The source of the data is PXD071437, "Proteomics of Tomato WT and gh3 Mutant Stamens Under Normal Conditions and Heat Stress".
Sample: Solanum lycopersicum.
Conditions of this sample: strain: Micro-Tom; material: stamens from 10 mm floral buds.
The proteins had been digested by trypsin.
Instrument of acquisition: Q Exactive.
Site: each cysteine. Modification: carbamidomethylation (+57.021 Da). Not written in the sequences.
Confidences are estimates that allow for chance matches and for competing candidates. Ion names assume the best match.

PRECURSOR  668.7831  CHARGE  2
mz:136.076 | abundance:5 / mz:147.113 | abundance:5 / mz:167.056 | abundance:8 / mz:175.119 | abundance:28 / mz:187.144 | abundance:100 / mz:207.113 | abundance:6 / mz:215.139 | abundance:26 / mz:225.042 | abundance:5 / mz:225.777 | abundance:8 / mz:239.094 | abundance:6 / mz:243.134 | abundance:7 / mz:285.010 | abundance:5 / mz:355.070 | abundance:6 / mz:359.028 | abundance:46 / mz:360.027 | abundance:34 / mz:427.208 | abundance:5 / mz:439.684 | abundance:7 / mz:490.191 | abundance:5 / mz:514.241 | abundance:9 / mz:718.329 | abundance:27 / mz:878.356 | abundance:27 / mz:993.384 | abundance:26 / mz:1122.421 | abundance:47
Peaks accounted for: 175.119 is y1 +R, 427.208 is y3 +HD, 514.241 is y4 +S, 718.329 is y6 +GF, 878.356 is y7 +C, 439.684 is y7^2, 993.384 is y8 +D, 1122.421 is y9 +E, 215.139 is b2 +TL, 187.144 is a2, 243.134 is internal LE
Best hit: TLEDCGFSHDR
Estimated probability: 99%
Mods: only the fixed ones
Calculated mass: 1335.5514 Da
Error: +0.2 ppm
Explained intensity: 69%
Bonds covered: 7 of 10
Protein's organism: Solanum lycopersicum